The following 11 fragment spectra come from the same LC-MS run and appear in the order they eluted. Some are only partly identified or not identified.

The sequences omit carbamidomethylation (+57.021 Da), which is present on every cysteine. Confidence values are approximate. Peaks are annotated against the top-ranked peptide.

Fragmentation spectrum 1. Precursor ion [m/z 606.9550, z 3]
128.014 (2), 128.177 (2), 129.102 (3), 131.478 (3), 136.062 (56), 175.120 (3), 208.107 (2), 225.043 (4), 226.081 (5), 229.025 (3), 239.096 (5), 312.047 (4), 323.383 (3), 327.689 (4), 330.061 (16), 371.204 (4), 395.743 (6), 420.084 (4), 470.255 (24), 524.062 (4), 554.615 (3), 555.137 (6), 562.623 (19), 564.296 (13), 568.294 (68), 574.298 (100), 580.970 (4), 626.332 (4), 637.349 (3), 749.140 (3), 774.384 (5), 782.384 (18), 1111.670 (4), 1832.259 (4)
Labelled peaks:
- 175.12: y1
- 327.69: y5++
- 371.20: y6++
- 470.26: y8++
- 574.30: parent-H3PO4+++
- 626.33: b6
- 637.35: y5-NH3
- 782.38: b8-H3PO4
Matches:
1. RPAEATSS[+79.9663]PTSPERPR (80%)
2. RPAEATS[+79.9663]SPTSPERPR (10%)
The fragments leave the site open.
Protein: Multiple myeloma tumor-associated protein 2 (MMTAG2, Q9BU76)
Residues: 210-225
Taxon: Homo sapiens

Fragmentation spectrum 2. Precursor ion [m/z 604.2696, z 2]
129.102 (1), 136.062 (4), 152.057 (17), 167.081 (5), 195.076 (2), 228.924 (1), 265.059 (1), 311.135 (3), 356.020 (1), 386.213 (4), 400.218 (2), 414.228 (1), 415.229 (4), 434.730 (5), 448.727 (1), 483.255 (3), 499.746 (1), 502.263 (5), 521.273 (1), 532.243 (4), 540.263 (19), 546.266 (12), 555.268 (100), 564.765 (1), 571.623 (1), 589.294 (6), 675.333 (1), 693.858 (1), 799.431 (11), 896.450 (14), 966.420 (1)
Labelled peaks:
- 129.10: y1-H2O
- 311.14: b4-H3PO4
- 400.22: y8++
- 415.23: y4
- 434.73: y9-H3PO4++
- 483.26: y10-H3PO4++
- 502.26: y5
- 521.27: b6-H3PO4
- 532.24: y10++
- 589.29: y6
- 799.43: y8
- 966.42: y9
Matches:
1. SGPS[+79.9663]PLSSPNGK (99%)
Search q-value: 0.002
Protein: Ankyrin repeat domain-containing protein 17 (ANKRD17, O75179)
Residues: 1693-1704
Taxon: Homo sapiens

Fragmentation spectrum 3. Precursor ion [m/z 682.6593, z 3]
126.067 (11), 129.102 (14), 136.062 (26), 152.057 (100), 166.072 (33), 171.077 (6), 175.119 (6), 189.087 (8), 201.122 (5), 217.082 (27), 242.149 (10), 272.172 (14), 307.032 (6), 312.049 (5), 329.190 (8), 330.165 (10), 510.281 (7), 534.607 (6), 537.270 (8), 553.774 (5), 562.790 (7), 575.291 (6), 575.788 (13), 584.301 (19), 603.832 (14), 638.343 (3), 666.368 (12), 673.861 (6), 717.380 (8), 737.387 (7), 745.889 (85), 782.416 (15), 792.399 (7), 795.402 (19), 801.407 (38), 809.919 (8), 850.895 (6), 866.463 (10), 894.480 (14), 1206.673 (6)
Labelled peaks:
- 175.12: y1
- 189.09: a2
- 217.08: b2
- 242.15: int. LQ
- 272.17: y2
- 330.17: b3
- 510.28: y4
- 603.83: y11++
- 638.34: y12-H3PO4++
- 666.37: y6
- 673.86: y13-H3PO4++
- 717.38: y14-H3PO4++
- 745.89: y15-H3PO4++
- 795.40: y7
- 809.92: y16-H3PO4++
- 866.46: y17-H3PO4++
- 894.48: y8
Matches:
1. TDLQGSAS[+79.9663]PSKVEGVHTPR (98%)
Protein: Phosphofurin acidic cluster sorting protein 1 (PACS1, Q6VY07)
Residues: 488-506
Taxon: Homo sapiens

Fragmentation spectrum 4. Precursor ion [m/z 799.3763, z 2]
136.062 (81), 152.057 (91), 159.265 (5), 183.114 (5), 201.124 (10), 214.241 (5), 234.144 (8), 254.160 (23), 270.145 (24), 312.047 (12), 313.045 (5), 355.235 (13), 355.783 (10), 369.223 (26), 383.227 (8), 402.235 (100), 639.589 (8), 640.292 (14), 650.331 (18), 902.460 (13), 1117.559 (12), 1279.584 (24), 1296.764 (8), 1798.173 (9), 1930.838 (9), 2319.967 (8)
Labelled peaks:
- 183.11: b2-H2O
- 201.12: b2
- 234.14: y2
- 270.15: b3-H3PO4
- 383.23: b4-H3PO4
- 402.24: y4
- 650.33: y13-H3PO4++
- 902.46: y9
- 1117.56: y11
Matches:
1. SIS[+79.9663]LSQSAENVPASK (85%)
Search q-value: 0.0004
Protein: Guanine nucleotide exchange factor subunit RIC1 (RIC1, Q4ADV7)
Residues: 1015-1029
Taxon: Homo sapiens

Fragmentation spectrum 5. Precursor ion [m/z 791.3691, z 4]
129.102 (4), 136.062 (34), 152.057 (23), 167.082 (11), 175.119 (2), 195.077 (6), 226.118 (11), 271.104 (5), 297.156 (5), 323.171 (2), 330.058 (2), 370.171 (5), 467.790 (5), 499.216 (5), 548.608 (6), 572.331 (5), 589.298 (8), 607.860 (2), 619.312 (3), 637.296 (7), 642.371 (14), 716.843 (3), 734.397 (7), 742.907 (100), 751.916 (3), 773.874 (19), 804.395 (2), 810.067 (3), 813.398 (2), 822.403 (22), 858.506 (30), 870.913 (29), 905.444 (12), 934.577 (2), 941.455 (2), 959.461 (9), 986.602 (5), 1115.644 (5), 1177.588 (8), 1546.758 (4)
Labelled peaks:
- 175.12: y1
- 226.12: int. PGA
- 297.16: int. APQ
- 323.17: int. PPQ
- 370.17: int. PQGS
- 548.61: y14+++
- 572.33: y4
- 589.30: y9++
- 637.30: b8
- 716.84: y12-NH3++
- 773.87: y13++
- 813.40: b10-H2O
- 822.40: y14++
- 905.44: y16-H3PO4++
- 941.46: b12-H2O
- 959.46: b12
- 1177.59: y9
- 1546.76: y13
Matches:
1. AGADGPPAPPGAPQAPS[+79.9663]PPQGSPQDQHHFLR (90%)
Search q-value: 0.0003
Protein: Protein cramped-like (CRAMP1, Q96RY5)
Residues: 54-84
Taxon: Homo sapiens

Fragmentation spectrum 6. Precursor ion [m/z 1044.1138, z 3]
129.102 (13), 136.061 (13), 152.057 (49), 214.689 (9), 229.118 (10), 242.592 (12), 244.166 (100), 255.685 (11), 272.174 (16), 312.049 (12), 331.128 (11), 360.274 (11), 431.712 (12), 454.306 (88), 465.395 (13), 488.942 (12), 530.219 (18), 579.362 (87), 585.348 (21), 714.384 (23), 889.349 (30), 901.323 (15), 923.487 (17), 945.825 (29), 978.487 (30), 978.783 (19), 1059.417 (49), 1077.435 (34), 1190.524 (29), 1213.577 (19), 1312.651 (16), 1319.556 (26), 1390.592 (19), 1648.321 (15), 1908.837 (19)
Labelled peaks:
- 129.10: y1-H2O
- 229.12: int. VE
- 244.17: y2
- 331.13: int. SDQ
- 454.31: y4
- 530.22: b9-H2O++
- 585.35: y5
- 714.38: y6
- 889.35: b7
- 1059.42: b9-H2O
- 1077.44: b9
- 1190.52: b10
- 1213.58: y11-H3PO4
- 1312.65: y12-H3PO4
- 1319.56: b11
- 1390.59: b12
Matches:
1. TREEEEDSTIEASDQVS[+79.9663]DDTVEMPLPK (60%)
2. TREEEEDSTIEASDQVSDDT[+79.9663]VEMPLPK (30%)
The fragments leave the site open.
Protein: Nucleoprotein TPR (TPR, P12270)
Residues: 1831-1857
Taxon: Homo sapiens

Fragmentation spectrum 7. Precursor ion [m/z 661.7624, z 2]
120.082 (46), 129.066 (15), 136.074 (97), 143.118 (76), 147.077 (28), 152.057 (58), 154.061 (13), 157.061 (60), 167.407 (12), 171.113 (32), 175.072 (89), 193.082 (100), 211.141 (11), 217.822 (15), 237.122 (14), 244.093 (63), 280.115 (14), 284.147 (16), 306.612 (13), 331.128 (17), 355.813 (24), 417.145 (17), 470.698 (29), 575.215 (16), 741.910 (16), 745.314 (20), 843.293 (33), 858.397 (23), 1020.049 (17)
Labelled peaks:
- 143.12: a2
- 171.11: b2
- 175.07: y2-H2O
- 193.08: y2
- 280.12: y3
- 745.31: b8-H3PO4
- 843.29: b8
- 858.40: b9-H3PO4
Matches:
1. GLSAS[+79.9663]TMDLSSSS (50%)
2. GLSAST[+79.9663]MDLSSSS (20%)
3. GLS[+79.9663]ASTMDLSSSS (20%)
The fragments leave the site open.
Protein: Kinesin light chain 4 (KLC4, Q9NSK0)
Residues: 607-619
Taxon: Homo sapiens

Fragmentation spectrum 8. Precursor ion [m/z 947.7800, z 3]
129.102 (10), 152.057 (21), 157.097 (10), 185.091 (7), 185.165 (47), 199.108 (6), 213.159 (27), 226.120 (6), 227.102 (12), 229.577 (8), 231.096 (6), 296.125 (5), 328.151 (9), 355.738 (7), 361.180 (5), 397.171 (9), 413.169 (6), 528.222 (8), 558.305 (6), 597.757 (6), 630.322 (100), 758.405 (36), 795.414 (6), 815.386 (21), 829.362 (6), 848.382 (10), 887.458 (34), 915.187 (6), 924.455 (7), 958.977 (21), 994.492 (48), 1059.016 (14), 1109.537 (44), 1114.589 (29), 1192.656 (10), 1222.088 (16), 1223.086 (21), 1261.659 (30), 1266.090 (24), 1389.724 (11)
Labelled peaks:
- 157.10: int. SP-CO
- 185.09: int. SP
- 185.17: a2
- 199.11: int. PE-CO
- 213.16: b2
- 227.10: int. PE
- 231.10: int. ET
- 328.15: int. PET
- 361.18: y3
- 630.32: y6
- 758.41: y7
- 795.41: y14++
- 887.46: y8
- 924.46: y16++
- 958.98: y17-H3PO4++
- 994.49: y18-H3PO4++
- 1059.02: y19-H3PO4++
- 1109.54: y20-H3PO4++
- 1114.59: y10
- 1261.66: y11
- 1266.09: y23-H3PO4++
- 1389.72: y12
Matches:
1. LVSPETEAS[+79.9663]EESLQFNLEKPATGER (95%)
Protein: TP53-binding protein 1 (TP53BP1, Q12888)
Residues: 991-1015
Taxon: Homo sapiens

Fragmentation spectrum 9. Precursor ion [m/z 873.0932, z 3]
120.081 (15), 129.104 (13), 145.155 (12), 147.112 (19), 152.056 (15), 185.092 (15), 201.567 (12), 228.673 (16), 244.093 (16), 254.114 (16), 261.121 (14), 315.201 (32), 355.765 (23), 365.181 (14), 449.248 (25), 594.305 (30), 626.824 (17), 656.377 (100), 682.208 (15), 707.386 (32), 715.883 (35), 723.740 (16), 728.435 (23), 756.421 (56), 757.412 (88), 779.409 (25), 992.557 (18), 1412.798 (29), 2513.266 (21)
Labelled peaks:
- 120.08: immonium F
- 129.10: y1-H2O
- 147.11: y1
- 185.09: b2
- 254.11: b3-H3PO4
- 315.20: y3
- 449.25: int. LPTH
- 594.31: y10++
- 656.38: y6
- 992.56: y9-H3PO4
Matches:
1. SPS[+79.9663]PPLPTHIPPEPPRT[+79.9663]PPFPAK (45%)
2. SPS[+79.9663]PPLPT[+79.9663]HIPPEPPRTPPFPAK (30%)
The fragments leave the site open.

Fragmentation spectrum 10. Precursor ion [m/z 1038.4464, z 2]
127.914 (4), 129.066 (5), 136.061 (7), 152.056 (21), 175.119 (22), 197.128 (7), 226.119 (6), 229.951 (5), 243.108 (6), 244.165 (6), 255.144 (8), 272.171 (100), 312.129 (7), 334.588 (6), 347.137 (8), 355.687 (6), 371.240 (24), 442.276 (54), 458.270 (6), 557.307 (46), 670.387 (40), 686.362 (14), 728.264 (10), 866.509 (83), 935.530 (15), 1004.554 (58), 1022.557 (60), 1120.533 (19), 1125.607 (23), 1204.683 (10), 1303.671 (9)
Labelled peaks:
- 129.07: b2
- 175.12: y1
- 197.13: int. PV
- 243.11: int. NQ
- 255.14: y2-NH3
- 272.17: y2
- 347.14: b4
- 371.24: y3
- 442.28: y4
- 557.31: y5
- 670.39: y6
- 866.51: y8
- 935.53: y9-H3PO4
- 1022.56: y10-H3PO4
- 1120.53: y10
Matches:
1. AGMSS[+79.9663]NQSISS[+79.9663]PVLDAVPR (45%)
2. AGMSSNQS[+79.9663]ISS[+79.9663]PVLDAVPR (40%)
3. AGMS[+79.9663]SNQSISS[+79.9663]PVLDAVPR (10%)
The fragments leave the site open.
Protein: Serine/arginine repetitive matrix protein 2 (SRRM2, Q9UQ35)
Residues: 1394-1412
Taxon: Homo sapiens

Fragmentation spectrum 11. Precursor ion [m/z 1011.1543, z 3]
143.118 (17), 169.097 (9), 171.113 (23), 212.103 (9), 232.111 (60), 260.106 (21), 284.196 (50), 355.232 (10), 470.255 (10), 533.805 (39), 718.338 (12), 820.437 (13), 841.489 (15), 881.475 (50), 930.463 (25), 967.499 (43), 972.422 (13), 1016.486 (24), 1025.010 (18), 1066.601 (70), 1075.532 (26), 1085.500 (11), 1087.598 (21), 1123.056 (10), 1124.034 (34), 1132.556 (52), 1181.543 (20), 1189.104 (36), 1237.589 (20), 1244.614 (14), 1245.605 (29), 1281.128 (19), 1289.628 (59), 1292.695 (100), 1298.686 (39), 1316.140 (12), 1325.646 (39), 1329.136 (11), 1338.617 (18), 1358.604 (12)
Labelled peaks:
- 143.12: a2
- 171.11: b2
- 284.20: b3
- 355.23: b4
- 533.81: y11++
- 841.49: y8
- 881.48: y17-H3PO4++
- 930.46: y17++
- 967.50: y19-H3PO4++
- 1016.49: y19++
- 1025.01: y20-H3PO4++
- 1066.60: y11
- 1124.03: b23-H3PO4++
- 1132.56: y22-H3PO4++
- 1181.54: y22++
- 1189.10: y23-H3PO4++
- 1292.70: y13
- 1325.65: y26-H3PO4++
Matches:
1. GLLASDLNTDGDMRVT[+79.9663]PEPGAGPTQGLLR (90%)
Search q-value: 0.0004
Protein: Transcriptional repressor p66-alpha (GATAD2A, Q86YP4)
Residues: 34-62
Taxon: Homo sapiens

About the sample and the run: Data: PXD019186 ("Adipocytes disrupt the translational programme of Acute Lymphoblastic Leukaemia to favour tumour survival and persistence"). Species of origin: Homo sapiens. Conditions of this sample: strain: Nalm-6; material: leukaemia cells isolated from co-culture; health: acute lymphoblastic leukaemia; medium: RPMI 1640 with 10% FBS; extract: phosphopeptides (TiO2 enrichment). The digest was prepared with trypsin. What were the spectra measured on? Q Exactive.